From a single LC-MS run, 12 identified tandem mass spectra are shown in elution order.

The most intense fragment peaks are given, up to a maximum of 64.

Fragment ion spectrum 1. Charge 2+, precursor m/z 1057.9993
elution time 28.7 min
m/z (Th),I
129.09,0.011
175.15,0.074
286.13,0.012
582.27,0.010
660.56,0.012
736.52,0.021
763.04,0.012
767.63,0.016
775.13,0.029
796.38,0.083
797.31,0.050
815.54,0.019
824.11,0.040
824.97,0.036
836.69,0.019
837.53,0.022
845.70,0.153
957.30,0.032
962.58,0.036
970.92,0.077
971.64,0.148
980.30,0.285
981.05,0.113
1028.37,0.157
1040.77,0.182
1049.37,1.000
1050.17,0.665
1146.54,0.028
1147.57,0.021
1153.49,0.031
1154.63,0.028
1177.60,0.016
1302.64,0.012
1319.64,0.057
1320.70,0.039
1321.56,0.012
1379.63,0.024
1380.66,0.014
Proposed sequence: YFDRVDENNPEYLRER
Posterior probability: 90%
Lower-ranked matches: none close
Marked peaks:
ion	m/z
y1	175.15
y5	736.52
y7	962.58
y10	1319.64
y13^2	845.70
b4	582.27
b6	796.38
b9	1153.49
b11	1379.63
b15^2	970.92
y2-H2O	286.13
y10-NH3	1302.64
precursor-H2O^2	1049.37
b6 M+1	797.31
b9 M+1	1154.63
y10 M+1	1320.70
b11 M+1	1380.66

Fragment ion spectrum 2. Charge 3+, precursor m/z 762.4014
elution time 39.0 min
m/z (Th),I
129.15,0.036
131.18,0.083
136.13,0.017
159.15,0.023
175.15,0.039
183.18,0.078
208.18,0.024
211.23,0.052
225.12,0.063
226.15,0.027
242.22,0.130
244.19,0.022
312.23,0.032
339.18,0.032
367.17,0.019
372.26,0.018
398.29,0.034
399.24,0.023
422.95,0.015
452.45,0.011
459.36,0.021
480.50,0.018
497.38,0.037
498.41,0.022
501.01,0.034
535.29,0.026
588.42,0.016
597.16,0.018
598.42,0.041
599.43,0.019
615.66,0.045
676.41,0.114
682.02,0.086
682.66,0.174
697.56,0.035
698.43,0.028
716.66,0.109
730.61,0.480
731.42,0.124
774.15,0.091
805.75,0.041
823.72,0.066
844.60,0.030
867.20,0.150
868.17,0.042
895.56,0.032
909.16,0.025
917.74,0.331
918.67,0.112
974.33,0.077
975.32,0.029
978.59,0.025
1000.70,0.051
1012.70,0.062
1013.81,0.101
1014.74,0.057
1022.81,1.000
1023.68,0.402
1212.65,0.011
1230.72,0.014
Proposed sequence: LQPLTSVDSDNDFVTPKPRR
Posterior probability: 99%
Lower-ranked matches: none close
Marked peaks:
ion	m/z
y1	175.15
y8	1000.70
y8^2	501.01
y10^2	615.66
y12^2	716.66
y13^2	774.15
y14^2	823.72
y15^2	867.20
y16^2	917.74
y17^2	974.33
y18^2	1022.81
y18^3	682.02
b2	242.22
b3	339.18
y18-H2O^2	1013.81
b2-NH3	225.12
b5-H2O	535.29
y18-H2O^3 or y18-NH3^3	676.41

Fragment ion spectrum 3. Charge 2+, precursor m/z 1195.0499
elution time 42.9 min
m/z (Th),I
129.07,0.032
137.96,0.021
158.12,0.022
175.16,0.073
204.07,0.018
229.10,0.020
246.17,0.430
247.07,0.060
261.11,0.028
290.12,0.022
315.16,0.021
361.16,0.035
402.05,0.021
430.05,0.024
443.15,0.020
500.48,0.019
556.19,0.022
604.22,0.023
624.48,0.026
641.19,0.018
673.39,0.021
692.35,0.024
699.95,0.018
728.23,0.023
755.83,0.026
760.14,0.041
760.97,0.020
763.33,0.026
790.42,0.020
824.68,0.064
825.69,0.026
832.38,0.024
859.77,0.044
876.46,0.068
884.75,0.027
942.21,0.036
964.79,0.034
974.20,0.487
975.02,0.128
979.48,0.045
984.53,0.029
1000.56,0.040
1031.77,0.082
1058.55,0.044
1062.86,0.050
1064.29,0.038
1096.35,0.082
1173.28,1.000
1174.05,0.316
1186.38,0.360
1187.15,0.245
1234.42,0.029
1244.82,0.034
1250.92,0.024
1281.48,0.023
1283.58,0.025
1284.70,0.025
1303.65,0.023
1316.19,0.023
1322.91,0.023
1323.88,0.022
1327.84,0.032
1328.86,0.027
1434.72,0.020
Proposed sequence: TPEDIGEEQRTQELAAMEDAR
Posterior probability: 99%
Lower-ranked matches: none close
Marked peaks:
ion	m/z
y1	175.16
y2	246.17
y3	361.16
y6	692.35
y7	763.33
y8	876.46
y13^2	760.14
y17^2	974.20
y18^2	1031.77
y19^2	1096.35
b4	443.15
b5	556.19
y1-NH3	158.12
y2-NH3	229.10
y5-NH3	604.22
precursor-H2O^2	1186.38

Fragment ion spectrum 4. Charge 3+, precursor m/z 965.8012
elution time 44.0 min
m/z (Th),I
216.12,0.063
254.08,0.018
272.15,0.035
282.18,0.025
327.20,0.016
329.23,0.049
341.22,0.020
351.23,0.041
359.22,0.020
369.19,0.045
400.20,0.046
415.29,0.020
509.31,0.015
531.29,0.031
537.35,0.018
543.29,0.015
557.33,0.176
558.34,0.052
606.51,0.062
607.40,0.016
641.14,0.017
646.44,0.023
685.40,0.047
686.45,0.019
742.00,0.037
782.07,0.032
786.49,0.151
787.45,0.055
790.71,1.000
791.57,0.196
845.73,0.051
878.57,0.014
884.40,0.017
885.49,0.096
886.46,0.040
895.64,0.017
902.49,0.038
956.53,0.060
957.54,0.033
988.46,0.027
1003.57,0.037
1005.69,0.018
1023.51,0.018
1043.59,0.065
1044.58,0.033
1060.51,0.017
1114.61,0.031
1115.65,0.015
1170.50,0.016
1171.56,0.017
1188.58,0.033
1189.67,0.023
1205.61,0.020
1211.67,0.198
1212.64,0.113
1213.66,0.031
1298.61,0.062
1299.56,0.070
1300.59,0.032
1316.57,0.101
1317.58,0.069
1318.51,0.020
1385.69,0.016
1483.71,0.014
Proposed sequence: SQLAMDQQTGQQPPSSPASAVTQPTSPR
Posterior probability: 99%
Lower-ranked matches: none close
Marked peaks:
ion	m/z
y2	272.15
y3	359.22
y5	557.33
y6	685.40
y7	786.49
y8	885.49
y9	956.53
y10	1043.59
y11	1114.61
y12	1211.67
y12^2	606.51
y14	1385.69
y15^2	742.00
y16^2	790.71
b2	216.12
b3	329.23
b4	400.20
b5	531.29
b6	646.44
b8	902.49
b9	1003.57
b10	1060.51
b11	1188.58
b12	1316.57
b12-NH3	1299.56
y5 M+1	558.34
y6 M+1	686.45
y7 M+1	787.45
y8 M+1	886.46
y9 M+1	957.54
y10 M+1	1044.58
y11 M+1	1115.65
b11 M+1	1189.67
y12 M+1	1212.64
b12-NH3 M+1	1300.59
b12 M+1	1317.58

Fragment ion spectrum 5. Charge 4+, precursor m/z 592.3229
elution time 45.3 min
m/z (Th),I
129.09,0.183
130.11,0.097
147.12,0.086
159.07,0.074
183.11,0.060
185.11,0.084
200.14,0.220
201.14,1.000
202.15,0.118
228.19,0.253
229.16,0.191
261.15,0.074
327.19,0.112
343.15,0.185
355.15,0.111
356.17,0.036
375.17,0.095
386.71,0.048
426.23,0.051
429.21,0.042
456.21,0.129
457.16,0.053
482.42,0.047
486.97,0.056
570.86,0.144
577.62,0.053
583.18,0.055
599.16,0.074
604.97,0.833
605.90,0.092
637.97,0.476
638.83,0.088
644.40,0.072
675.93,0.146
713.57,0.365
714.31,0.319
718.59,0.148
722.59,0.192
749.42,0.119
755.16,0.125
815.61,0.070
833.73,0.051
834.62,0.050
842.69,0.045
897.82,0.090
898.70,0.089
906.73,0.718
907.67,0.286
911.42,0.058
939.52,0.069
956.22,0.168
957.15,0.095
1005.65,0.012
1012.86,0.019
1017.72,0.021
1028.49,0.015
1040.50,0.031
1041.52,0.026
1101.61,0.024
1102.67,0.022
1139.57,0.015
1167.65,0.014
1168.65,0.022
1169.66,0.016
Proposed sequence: DINLVPTRQEVEAEKQAALNK
Posterior probability: 99%
Lower-ranked matches: none close
Marked peaks:
ion	m/z
y1	147.12
y2	261.15
y6	644.40
y7^2	386.71
y10	1101.61
y16^2	906.73
y16^3	604.97
y17^2	956.22
y17^3	637.97
y19^3	713.57
b3	343.15
b4	456.21
y1-H2O	129.09
a2	201.14
y16-H2O^2 or y16-NH3^2	897.82
b4 M+1	457.16

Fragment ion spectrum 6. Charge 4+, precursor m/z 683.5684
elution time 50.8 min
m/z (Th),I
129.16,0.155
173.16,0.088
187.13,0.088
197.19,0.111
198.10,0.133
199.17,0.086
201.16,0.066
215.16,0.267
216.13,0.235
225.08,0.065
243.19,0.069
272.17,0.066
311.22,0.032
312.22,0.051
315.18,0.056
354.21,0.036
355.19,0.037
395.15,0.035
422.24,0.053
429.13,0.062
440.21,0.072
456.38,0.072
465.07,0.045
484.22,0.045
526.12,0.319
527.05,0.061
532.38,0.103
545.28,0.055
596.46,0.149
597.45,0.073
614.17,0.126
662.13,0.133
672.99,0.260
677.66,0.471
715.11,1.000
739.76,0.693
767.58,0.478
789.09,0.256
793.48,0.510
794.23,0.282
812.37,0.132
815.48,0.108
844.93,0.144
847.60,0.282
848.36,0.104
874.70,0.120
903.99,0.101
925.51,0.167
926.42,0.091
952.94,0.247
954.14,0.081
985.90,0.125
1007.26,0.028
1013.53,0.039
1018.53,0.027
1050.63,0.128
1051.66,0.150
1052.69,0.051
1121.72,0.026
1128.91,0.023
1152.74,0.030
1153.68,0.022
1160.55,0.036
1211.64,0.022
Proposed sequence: SEHEISEIIDGLSEQENNEKQM[Oxidation]R
Posterior probability: 90%
Lower-ranked matches: none close
Marked peaks:
ion	m/z
y14^2	847.60
y15^2	903.99
y20^3	793.48
b3	354.21
b5	596.46
b7	812.37
b8	925.51
b5 M+1	597.45
b8 M+1	926.42

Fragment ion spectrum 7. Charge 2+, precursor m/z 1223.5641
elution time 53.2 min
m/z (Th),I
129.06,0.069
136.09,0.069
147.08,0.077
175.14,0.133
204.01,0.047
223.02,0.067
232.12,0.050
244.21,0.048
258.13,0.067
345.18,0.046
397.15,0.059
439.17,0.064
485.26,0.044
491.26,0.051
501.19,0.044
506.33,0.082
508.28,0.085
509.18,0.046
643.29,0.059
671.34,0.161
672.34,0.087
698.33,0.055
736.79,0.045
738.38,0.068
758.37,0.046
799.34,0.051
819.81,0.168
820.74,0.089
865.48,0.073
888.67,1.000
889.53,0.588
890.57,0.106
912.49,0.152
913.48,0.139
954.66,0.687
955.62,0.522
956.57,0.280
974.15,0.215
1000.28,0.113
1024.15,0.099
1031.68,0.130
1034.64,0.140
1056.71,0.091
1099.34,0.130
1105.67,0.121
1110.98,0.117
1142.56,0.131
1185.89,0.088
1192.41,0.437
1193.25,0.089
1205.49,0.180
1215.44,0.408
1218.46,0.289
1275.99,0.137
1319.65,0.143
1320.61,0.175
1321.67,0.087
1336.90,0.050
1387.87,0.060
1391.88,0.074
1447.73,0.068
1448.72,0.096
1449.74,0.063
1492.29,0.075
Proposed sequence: YSEQYSAAVKDYELQTMTYR
Posterior probability: 99%
Lower-ranked matches: none close
Marked peaks:
ion	m/z
y1	175.14
y3	439.17
y6	799.34
y7	912.49
y10	1319.65
y11	1447.73
b4	508.28
b6	758.37
b4-NH3	491.26
a2	223.02
a5	643.29
y5 or b5	671.34
y15^2 or b15^2	888.67
precursor-NH3^2	1215.44

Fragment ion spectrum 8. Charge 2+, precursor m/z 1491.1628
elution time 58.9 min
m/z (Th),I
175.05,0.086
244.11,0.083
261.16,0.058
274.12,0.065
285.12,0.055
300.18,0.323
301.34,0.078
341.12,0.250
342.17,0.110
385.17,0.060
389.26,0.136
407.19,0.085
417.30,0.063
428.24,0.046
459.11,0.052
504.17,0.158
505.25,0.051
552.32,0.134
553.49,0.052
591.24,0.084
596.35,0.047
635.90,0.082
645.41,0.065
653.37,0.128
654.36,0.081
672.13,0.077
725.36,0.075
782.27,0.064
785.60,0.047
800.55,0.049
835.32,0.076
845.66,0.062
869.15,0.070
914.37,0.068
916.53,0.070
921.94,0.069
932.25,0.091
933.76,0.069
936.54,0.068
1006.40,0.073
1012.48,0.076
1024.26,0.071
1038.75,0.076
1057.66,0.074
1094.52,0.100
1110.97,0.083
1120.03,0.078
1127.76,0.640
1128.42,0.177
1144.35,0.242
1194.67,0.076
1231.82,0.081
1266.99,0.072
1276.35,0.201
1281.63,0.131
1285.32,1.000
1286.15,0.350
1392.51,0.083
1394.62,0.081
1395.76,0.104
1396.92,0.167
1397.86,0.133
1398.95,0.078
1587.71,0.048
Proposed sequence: ADLIPYQDSPEDQDYSSTSSETPNPPK
Posterior probability: 99%
Lower-ranked matches: none close
Marked peaks:
ion	m/z
y2	244.11
y3	341.12
y5	552.32
y6	653.37
y7	782.27
y10	1057.66
y11	1144.35
y13	1394.62
y23^2	1285.32
b3	300.18
b8	916.53
b14	1587.71
a4	385.17
a6	645.41
y5 M+1	553.49

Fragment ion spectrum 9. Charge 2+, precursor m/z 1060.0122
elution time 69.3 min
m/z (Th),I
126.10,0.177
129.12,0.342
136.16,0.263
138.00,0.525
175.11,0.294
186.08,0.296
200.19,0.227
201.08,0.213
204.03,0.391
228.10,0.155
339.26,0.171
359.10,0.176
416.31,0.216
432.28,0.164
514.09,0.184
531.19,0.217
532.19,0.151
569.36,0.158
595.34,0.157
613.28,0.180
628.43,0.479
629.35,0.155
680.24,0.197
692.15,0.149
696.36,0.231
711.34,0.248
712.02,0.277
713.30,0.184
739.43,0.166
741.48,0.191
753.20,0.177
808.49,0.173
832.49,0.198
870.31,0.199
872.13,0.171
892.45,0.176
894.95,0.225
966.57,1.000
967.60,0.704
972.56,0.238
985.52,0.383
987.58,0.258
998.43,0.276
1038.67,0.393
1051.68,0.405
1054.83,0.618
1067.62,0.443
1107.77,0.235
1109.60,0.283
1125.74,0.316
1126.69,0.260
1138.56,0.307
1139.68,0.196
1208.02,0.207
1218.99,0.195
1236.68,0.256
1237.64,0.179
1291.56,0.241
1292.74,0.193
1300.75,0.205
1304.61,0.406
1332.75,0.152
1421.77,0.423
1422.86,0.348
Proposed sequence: GSMTMSCPWATPQLPDKLR
Posterior probability: 99%
Lower-ranked matches: none close
Marked peaks:
ion	m/z
y1	175.11
y3	416.31
y4	531.19
y5	628.43
y6	741.48
y8	966.57
y9	1067.62
y10	1138.56
y12	1421.77
y12^2	711.34
y15^2	872.13
b6	595.34
b4-H2O	359.10
b7-H2O	680.24
y5 M+1	629.35
y8 M+1	967.60
y10 M+1	1139.68
y12 M+1	1422.86

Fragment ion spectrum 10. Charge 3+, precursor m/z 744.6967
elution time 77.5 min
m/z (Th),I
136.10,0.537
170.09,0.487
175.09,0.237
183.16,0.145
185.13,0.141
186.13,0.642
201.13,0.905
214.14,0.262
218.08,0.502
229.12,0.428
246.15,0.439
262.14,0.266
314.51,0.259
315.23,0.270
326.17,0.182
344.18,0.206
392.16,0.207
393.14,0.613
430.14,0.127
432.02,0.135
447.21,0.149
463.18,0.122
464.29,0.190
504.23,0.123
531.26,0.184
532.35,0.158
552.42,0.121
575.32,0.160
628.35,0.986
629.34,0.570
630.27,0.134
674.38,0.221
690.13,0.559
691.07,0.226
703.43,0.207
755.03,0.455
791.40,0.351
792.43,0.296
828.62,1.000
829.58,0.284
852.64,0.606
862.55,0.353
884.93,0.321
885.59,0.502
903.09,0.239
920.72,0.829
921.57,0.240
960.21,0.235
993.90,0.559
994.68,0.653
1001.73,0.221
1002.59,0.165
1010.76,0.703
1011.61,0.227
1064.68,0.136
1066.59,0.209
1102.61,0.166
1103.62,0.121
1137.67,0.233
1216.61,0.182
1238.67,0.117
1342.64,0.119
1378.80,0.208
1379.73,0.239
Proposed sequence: NMFALFEYNGQVDKAIESR
Posterior probability: 99%
Lower-ranked matches: none close
Marked peaks:
ion	m/z
y1	175.09
y2	262.14
y4	504.23
y5	575.32
y6	703.43
y10	1102.61
y11	1216.61
y12	1379.73
y12^2	690.13
y13^2	755.03
y14^2	828.62
y15^2	884.93
y16^2	920.72
y17^2	993.90
b2	246.15
b3	393.14
b4	464.29
b4-NH3	447.21
a2	218.08
imm Y	136.10
y10 M+1	1103.62

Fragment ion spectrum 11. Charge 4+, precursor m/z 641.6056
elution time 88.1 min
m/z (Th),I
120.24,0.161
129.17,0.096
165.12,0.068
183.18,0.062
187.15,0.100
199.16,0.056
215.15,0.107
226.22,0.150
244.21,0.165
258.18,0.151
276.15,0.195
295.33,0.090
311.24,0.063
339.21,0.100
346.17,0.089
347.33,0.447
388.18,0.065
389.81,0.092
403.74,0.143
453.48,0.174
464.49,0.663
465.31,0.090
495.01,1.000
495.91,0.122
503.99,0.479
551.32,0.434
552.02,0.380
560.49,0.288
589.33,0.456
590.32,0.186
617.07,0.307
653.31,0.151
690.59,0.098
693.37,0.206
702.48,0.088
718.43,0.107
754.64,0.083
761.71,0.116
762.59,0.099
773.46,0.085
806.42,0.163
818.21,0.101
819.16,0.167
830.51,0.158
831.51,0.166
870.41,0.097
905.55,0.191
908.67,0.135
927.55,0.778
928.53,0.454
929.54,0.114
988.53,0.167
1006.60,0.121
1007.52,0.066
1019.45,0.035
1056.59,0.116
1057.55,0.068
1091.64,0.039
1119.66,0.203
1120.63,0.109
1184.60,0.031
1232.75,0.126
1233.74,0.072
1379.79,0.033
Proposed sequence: RHIGNDIVTIIFQEPGALPFTPK
Posterior probability: 99%
Lower-ranked matches: none close
Marked peaks:
ion	m/z
y2	244.21
y5	589.33
y5^2	295.33
y6	702.48
y7	773.46
y8	830.51
y9	927.55
y10	1056.59
y11	1184.60
b6	693.37
b6^2	347.33
b7	806.42
b7^2	403.74
b8	905.55
b8^2	453.48
b9	1006.60
b9^2	503.99
b10	1119.66
b10^2	560.49
b11	1232.75
b11^2	617.07
b12	1379.79
b12^2	690.59
b13^2	754.64
b14^2	819.16
y2-H2O	226.22
b2-H2O	276.15
a10	1091.64
a1 or y1-H2O	129.17
y9^2 or b4	464.49
b9-H2O or b18^2	988.53
imm F	120.24
y5 M+1	590.32
y9 M+1	928.53
b9 M+1	1007.52
y10 M+1	1057.55
b10 M+1	1120.63
b11 M+1	1233.74

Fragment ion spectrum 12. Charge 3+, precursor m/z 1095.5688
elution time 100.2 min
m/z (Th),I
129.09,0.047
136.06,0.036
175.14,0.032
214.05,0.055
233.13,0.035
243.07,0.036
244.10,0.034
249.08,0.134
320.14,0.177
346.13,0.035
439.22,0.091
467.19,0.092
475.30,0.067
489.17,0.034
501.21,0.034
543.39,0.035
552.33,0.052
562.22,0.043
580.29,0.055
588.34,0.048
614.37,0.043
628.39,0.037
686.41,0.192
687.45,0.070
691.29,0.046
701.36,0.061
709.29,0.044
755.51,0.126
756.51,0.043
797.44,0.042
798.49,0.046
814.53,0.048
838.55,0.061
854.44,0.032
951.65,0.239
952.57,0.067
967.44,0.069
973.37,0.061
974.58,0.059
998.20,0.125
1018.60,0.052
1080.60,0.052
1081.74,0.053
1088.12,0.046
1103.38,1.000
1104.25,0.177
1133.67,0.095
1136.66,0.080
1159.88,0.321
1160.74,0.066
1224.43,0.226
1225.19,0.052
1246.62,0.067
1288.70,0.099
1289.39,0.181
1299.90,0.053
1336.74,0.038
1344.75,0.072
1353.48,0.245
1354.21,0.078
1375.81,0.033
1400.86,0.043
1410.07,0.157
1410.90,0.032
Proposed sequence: TM[Oxidation]AFLEEELPITACGVYTYGKPVPGLVTLR
Posterior probability: 99%
Lower-ranked matches: none close
Marked peaks:
ion	m/z
y1	175.14
y7	755.51
y9	951.65
y11	1136.66
y12	1299.90
y13	1400.86
y19^2	998.20
y22^2	1159.88
y23^2	1224.43
y24^2	1288.70
y25^2	1353.48
y26^2	1410.07
b2	249.08
b3	320.14
b4	467.19
b5	580.29
b6	709.29
b8	967.44
b9	1080.60
b5-H2O	562.22
b6-H2O	691.29
a4	439.22
a5	552.33
y21^2 or b20^2	1103.38
imm Y	136.06
y7 M+1	756.51
y9 M+1	952.57

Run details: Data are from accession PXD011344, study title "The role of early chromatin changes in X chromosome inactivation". Derived from Mus musculus. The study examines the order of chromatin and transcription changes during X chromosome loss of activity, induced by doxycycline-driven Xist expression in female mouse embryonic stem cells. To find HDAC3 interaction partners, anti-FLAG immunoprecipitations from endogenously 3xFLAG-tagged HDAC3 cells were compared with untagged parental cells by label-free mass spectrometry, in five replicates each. Experimental condition: strain: TX1072 female embryonic stem cell line or derived clone; material: embryonic stem cell nuclear extract; extract: anti-FLAG immunoprecipitation, on-bead digest. Digest: trypsin. Data were collected with HCD fragmentation on Orbitrap Fusion. Fragment tolerance: 0.5 m/z.